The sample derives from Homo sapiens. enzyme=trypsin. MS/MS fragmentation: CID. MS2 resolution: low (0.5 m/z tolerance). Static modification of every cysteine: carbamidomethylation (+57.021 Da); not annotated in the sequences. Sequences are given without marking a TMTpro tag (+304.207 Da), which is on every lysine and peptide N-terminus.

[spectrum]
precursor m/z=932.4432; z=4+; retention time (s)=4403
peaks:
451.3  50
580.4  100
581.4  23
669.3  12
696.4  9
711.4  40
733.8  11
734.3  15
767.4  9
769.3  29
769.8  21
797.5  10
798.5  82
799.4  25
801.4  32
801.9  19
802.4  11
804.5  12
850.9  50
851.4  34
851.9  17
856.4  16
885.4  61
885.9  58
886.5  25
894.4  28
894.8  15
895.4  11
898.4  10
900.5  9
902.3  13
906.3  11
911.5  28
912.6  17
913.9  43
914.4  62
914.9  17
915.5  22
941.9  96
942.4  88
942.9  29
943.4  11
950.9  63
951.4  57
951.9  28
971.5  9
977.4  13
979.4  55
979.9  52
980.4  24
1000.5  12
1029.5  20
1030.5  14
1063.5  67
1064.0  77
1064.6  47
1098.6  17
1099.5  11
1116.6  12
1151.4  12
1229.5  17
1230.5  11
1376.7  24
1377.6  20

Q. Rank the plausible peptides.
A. NSM(+15.99)HVDM(+15.99)ADEAYSIGPAPSQQSYLSMEK
Estimated confidence: 0.98

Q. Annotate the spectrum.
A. 451.3 = y1, 580.4 = y2, 581.4 = y2 13C, 669.3 = b9^2, 711.4 = y3, 733.8 = b10^2, 769.3 = b11^2, 798.5 = y4, 799.4 = y4 13C, 801.4 = y11^2, 850.9 = b12^2, 894.4 = b13^2, 911.5 = y5, 912.6 = y5 13C, 914.4 = y14^2, 941.9 = b14-H2O^2, 950.9 = b14^2, 979.4 = b15^2, 1064.0 = b17^2, 1151.4 = b7

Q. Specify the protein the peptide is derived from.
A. Methylcrotonoyl-CoA carboxylase subunit alpha, mitochondrial (MCCC1, Q96RQ3), residues 85 to 112.